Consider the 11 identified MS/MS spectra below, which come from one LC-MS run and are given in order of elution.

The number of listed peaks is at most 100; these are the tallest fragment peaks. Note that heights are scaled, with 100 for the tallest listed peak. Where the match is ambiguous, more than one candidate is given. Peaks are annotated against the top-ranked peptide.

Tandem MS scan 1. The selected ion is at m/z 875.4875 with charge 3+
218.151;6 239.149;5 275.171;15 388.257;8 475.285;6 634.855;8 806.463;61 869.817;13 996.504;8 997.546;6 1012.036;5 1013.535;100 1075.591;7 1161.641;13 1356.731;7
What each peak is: y2 218.151; y3 275.171; y4 388.257; y5 475.285; b12++ 634.855; y15++ 806.463; parent-NH3+++ 869.817; b10-NH3 996.504; b10 1013.535; b20++ 1075.591; y13 1356.731
Leading candidate: RLGAQVTATDVRPATKEQVQSLGAK
Assignment confidence: fairly high
Calculated monoisotopic mass: 2623.4406 Da; Mass error: +0.0 ppm; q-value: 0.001

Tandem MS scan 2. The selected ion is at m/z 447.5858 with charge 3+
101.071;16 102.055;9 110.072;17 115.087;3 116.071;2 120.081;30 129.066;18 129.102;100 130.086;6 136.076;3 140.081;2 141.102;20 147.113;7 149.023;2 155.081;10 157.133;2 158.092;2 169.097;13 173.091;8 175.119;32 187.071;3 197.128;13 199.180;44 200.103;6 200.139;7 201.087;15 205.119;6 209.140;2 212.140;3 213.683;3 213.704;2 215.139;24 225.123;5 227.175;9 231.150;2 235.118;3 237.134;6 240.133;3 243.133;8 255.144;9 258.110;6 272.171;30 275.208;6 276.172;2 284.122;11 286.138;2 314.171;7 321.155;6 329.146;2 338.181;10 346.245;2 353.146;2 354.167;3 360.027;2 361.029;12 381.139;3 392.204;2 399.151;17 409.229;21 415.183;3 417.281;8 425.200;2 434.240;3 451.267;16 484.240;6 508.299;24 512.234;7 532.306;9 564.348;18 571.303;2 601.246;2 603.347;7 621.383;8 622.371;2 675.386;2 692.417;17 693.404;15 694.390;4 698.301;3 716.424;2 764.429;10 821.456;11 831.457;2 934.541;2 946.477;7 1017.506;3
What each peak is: y1-H2O 129.102; y1-NH3 130.086; y1 147.113; a2 199.180; b2 227.175; y2 275.208; y3 346.245; y4 417.281; y5 532.306; y6 603.347; y7 716.424; y8 831.457; y9 946.477; y10 1017.506
Leading candidate: IIPADDLADAAKK
Assignment confidence: fairly high
Calculated monoisotopic mass: 1339.7347 Da; Mass error: +0.6 ppm; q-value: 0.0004
Looks chimeric with: GAAEILYR (2+), giving b2 129.066; y1 175.119; b3 200.103; b4 329.146; y2 338.181; y3 451.267; y4 564.348; y6 764.429

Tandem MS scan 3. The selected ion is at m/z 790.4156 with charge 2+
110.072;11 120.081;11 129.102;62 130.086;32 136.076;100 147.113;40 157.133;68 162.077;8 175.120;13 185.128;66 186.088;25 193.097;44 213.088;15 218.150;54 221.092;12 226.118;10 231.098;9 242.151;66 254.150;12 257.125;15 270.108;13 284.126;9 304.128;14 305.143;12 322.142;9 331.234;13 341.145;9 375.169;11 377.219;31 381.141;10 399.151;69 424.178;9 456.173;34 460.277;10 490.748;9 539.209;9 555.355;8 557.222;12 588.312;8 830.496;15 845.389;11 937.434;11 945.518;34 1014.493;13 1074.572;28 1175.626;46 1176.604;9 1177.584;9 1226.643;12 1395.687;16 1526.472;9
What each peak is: y1-H2O 129.102; y1-NH3 130.086; imm. Y 136.076; y1 147.113; a2 157.133; b2 185.128; int GY-CO 193.097; int TE-H2O 213.088; y2 218.150; int GY 221.092; int TE 231.098; b3 242.151; int GYT-H2O 304.128; int GYT 322.142; y3 331.234; y4 460.277; y5-H2O 555.355; y10++ 588.312; y7 830.496; y8 945.518; y9 1074.572; y10 1175.626; y12 1395.687
Leading candidate: LAGYTEDEKLEIAK
Assignment confidence: high
Calculated monoisotopic mass: 1578.8141 Da; Mass error: +1.6 ppm; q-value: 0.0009

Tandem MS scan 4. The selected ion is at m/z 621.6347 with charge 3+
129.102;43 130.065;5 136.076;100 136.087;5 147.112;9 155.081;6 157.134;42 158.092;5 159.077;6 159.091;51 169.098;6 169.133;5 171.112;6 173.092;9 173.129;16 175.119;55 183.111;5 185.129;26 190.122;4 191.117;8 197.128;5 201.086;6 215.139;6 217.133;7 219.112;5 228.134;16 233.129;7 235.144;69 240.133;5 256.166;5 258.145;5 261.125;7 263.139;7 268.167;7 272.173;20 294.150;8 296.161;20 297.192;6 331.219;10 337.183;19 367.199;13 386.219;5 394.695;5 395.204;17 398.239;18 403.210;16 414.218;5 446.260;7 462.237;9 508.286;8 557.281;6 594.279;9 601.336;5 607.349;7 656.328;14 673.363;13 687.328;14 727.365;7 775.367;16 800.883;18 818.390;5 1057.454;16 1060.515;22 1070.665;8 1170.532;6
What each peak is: imm. Y 136.076; y1-NH3 158.092; imm. W 159.091; int VA 171.112; y1 175.119; int VAG 228.134; a2 235.144; b2 263.139; y5++ 337.183; y6++ 394.695; y3 403.210; y10++ 594.279; y5-NH3 656.328; y5 673.363; y11++ 687.328; y14++ 800.883; y9-NH3 1057.454; y10-NH3 1170.532
Leading candidate: YVAGVWLGNDDNRPMR
Assignment confidence: fairly high
Calculated monoisotopic mass: 1861.8894 Da; Mass error: -3.8 ppm; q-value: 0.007

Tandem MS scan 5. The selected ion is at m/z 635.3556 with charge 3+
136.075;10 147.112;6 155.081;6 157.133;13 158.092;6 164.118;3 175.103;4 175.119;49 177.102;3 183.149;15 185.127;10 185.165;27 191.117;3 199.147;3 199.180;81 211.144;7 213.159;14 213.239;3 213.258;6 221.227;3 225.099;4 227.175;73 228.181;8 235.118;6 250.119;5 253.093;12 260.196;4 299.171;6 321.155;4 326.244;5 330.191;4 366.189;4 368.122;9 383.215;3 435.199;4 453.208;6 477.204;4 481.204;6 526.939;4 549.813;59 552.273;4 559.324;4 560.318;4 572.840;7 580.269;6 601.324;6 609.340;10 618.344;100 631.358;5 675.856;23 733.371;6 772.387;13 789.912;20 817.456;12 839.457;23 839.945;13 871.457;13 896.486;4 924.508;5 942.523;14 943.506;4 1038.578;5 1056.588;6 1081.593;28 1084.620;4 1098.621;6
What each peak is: y1-NH3 158.092; y1 175.119; int PI-CO 183.149; int LV-CO 185.165; a2 199.180; int PI 211.144; int LV 213.159; int DH-CO 225.099; b2 227.175; int HP 235.118; int DH 253.093; int LQG 299.171; b3 326.244; int DDH 368.122; int IDDH 481.204; y9++ 549.813; y10++ 618.344; y11++ 675.856; y12++ 733.371; y6-NH3 772.387; y13++ 789.912; y7-NH3 871.457; y9-NH3 1081.593; y9 1098.621
Leading candidate: ILVIDDHPIVLQGC[Carbamidomethyl]RR
Assignment confidence: fairly high
Calculated monoisotopic mass: 1903.0462 Da; Mass error: -0.6 ppm; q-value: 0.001

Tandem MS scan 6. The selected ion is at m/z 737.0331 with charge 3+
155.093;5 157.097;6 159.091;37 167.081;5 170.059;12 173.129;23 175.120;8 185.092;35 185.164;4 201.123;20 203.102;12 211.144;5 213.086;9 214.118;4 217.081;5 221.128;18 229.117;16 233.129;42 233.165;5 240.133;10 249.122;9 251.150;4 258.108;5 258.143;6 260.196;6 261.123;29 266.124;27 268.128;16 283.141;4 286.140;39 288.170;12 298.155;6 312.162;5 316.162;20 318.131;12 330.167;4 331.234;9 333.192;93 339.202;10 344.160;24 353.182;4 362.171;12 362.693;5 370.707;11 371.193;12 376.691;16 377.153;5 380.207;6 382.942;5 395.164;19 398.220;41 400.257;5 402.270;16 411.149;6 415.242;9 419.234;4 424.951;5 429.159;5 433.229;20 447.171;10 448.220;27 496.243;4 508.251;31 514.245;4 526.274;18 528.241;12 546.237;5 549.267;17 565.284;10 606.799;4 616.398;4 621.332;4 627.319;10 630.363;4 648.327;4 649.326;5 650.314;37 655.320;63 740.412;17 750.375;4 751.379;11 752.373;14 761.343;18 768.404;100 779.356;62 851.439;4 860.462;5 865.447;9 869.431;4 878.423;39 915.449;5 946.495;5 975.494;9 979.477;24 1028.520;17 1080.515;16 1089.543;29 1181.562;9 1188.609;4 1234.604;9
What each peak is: imm. W 159.091; int TV-CO 173.129; int TT-H2O 185.092; int TV 201.123; int TT 203.102; int LP 211.144; int TD 217.081; int VE 229.117; int PY-CO 233.129; a2 233.165; int LH 251.150; int QE 258.108; int PY 261.123; int HQ 266.124; y2-NH3 316.162; int TTD 318.131; int TVE 330.167; y2 333.192; int PYT-H2O 344.160; int QEL-H2O 353.182; int PYT 362.171; int QEL 371.193; b3-H2O 380.207; int HQE 395.164; b3 398.220; b7++ 433.229; int ETTD 447.171; y3 448.220; int LHQE 508.251; b4 526.274; y4 549.267; b9++ 565.284; b10-H2O++ 606.799; y5 650.314; b5 655.320; a6 740.412; b6-NH3 751.379; y6-H2O 761.343; b6 768.404; y6 779.356; b7 865.447; y7 878.423; y8 979.477; b8 1028.520; y9 1080.515; y10 1181.562
Leading candidate: FLHQELPYTTTVETTDWK
Assignment confidence: high
Calculated monoisotopic mass: 2208.0739 Da; Mass error: +1.6 ppm; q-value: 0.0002

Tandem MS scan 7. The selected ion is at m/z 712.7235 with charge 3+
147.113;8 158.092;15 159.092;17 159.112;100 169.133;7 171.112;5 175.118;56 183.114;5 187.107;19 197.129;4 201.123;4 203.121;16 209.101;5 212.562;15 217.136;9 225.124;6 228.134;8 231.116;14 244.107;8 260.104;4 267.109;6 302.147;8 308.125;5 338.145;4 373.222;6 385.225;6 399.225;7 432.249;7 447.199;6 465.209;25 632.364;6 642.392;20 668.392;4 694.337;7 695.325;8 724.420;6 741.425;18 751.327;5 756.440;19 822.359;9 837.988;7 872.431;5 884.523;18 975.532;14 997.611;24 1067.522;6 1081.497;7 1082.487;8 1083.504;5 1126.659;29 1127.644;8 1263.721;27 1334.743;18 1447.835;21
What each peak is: y1-NH3 158.092; a2 159.112; int GI 171.112; y1 175.118; int LS-H2O 183.114; b2 187.107; int LS 201.123; int AH 209.101; int AGV 228.134; int GMA 260.104; int HE 267.109; int AHE 338.145; y4 432.249; y11++ 632.364; y6 642.392; y13++ 724.420; y7 756.440; y16++ 837.988; y8 884.523; y19++ 975.532; y9 997.611; y10 1126.659; y11 1263.721; y12 1334.743; y13 1447.835
Leading candidate: SVSGMAGVLAHEIKNPLSGIR
Assignment confidence: high
Calculated monoisotopic mass: 2135.1521 Da; Mass error: -1.6 ppm; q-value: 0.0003

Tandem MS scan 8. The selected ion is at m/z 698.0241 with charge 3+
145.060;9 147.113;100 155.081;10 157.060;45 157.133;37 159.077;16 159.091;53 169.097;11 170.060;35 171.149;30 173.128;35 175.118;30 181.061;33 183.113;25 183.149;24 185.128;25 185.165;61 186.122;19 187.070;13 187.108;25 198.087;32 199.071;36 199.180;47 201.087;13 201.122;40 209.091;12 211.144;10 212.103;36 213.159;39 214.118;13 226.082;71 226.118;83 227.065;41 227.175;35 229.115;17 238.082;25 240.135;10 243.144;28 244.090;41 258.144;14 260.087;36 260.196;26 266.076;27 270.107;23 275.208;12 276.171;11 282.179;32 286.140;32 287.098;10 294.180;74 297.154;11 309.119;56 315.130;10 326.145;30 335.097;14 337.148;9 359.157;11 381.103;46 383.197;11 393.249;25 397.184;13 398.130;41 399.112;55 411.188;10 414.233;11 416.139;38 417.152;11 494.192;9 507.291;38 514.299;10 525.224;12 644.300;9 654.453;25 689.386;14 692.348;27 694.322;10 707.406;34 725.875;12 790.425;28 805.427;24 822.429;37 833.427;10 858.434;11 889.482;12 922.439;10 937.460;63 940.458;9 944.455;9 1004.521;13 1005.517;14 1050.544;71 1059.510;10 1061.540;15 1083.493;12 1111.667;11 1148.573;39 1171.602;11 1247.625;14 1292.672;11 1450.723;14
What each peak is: y1 147.113; b2-H2O 226.082; b2-NH3 227.065; b2 244.090; y2-H2O 276.171; int GDL 286.140; int NGD 287.098; y2 294.180; y3 393.249; b4-H2O 398.130; b4-NH3 399.112; int TVNV 414.233; b4 416.139; y4 507.291; parent-NH3+++ 692.348; y6 707.406; y13++ 725.875; y7 822.429; y8 937.460; y9 1050.544; y11 1292.672
Leading candidate: ENGDLISANKLDDTVNVFK
Assignment confidence: high
Calculated monoisotopic mass: 2091.0484 Da; Mass error: +1.0 ppm; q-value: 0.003

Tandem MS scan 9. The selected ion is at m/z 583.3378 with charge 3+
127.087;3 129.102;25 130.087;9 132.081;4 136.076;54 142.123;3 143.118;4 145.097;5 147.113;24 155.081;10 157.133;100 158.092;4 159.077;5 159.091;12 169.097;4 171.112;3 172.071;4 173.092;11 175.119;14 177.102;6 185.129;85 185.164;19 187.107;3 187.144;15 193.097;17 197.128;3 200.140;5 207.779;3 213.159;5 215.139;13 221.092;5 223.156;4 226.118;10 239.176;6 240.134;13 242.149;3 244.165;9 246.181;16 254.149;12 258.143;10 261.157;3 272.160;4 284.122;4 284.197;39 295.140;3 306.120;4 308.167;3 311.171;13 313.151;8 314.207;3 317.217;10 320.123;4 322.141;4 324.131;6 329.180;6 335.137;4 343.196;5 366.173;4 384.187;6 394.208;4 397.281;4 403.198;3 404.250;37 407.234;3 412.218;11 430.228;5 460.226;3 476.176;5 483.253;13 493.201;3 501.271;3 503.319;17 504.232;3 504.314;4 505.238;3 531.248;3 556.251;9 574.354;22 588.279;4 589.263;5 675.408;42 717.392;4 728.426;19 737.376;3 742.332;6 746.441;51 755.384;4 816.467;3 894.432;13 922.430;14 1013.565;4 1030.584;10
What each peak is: y1-H2O 129.102; y1-NH3 130.087; imm. Y 136.076; int AV-CO 143.118; int AT-CO 145.097; y1 147.113; int AT-H2O 155.081; a2 157.133; int TG 159.077; int VS-H2O 169.097; int AV 171.112; int GN 172.071; int AT 173.092; b2 185.129; int IV-CO 185.164; int VS 187.107; int LT-CO 187.144; int GY-CO 193.097; int LT-H2O 197.128; int IV 213.159; int LT 215.139; int GY 221.092; int AVS-H2O 240.134; y2 246.181; int LTG-H2O 254.149; int AVS 258.143; int LTG 272.160; b3 284.197; int VLT 314.207; y3 317.217; int TGY 322.141; int AVSA 329.180; int YGN 335.137; int ATAV 343.196; b4 397.281; y4 404.250; y5 503.319; y6 574.354; y7 675.408; y8-H2O 728.426; y8 746.441; y11-NH3 1013.565; y11 1030.584
Leading candidate: AIVLTGYGNIATAVSAVK
Assignment confidence: high
Calculated monoisotopic mass: 1746.9880 Da; Mass error: +2.0 ppm; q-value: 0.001

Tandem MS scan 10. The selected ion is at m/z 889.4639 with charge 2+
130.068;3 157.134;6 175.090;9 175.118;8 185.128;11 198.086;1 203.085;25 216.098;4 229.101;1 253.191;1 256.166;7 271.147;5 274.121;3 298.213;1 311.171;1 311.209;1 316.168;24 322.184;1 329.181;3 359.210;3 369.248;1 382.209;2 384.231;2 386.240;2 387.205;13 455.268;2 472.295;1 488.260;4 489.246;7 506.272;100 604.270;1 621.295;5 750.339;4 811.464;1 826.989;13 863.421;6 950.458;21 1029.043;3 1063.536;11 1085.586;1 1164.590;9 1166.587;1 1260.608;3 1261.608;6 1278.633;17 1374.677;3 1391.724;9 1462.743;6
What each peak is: int AI-CO 157.134; a2 175.090; y1 175.118; int AI 185.128; int NT-H2O 198.086; b2 203.085; int NT 216.098; int AIA 256.166; int IAL 298.213; int LNT-H2O 311.171; b3 316.168; y2 322.184; int LNT 329.181; a4 359.210; int AIAL 369.248; b4 387.205; y4-H2O 488.260; y4-NH3 489.246; y4 506.272; y5-NH3 604.270; y5 621.295; y6 750.339; y7 863.421; y8 950.458; y9 1063.536; y10 1164.590; y11-H2O 1260.608; y11-NH3 1261.608; y11 1278.633; y12-NH3 1374.677; y12 1391.724; y13 1462.743
Leading candidate: MAIALNTLSLEDPSFR
Assignment confidence: high
Calculated monoisotopic mass: 1776.9080 Da; Mass error: +2.9 ppm; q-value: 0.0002

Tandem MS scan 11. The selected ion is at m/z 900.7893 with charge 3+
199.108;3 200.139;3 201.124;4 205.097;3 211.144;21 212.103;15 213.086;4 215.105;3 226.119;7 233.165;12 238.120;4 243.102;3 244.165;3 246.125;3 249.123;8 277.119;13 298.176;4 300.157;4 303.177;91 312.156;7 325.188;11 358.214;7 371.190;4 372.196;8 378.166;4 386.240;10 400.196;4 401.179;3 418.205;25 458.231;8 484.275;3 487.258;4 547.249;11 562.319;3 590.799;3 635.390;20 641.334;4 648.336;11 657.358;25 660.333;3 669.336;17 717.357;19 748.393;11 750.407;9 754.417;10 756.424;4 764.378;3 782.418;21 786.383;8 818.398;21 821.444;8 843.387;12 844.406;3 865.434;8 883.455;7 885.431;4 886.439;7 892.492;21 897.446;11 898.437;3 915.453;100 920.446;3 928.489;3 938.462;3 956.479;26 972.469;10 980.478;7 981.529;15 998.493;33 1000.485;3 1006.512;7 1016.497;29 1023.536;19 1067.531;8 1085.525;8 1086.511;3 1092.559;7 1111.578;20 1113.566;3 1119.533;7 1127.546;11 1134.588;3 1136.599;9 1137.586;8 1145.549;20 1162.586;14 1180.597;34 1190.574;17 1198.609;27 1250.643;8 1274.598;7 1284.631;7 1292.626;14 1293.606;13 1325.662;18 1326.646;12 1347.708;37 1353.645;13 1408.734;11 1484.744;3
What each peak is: int ADI 300.157; int PNL 325.188; int AADI 371.190; b3 401.179; y5 635.390; y6 750.407; y14-H2O++ 782.418; b7 786.383; y7 821.444; b8 843.387; y8 892.492; a9 928.489; b9-H2O 938.462; b9 956.479; y9-NH3 1006.512; y9 1023.536; b10 1119.533; y10 1136.599; b21-H2O++ 1137.586; a11 1162.586; b11 1190.574; y11 1250.643; y23-NH3++ 1284.631; y12 1347.708; b12 1353.645
Leading candidate: DREQASVGLYAYPNLMAADILAYR
Assignment confidence: high
Calculated monoisotopic mass: 2699.3377 Da; Mass error: +3.1 ppm; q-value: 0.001

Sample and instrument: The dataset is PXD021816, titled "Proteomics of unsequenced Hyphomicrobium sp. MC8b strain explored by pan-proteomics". Taxon: Hyphomicrobium sp. MC8b. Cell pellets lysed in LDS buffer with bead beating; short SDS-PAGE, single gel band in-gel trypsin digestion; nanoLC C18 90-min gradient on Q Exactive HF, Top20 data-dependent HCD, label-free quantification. Sample details: strain: MC8b; material: cells; medium: mineral minimal medium; time: exponential phase; genome: PRJEB40967. Protease: trypsin. Mass spectrometer: Q Exactive HF.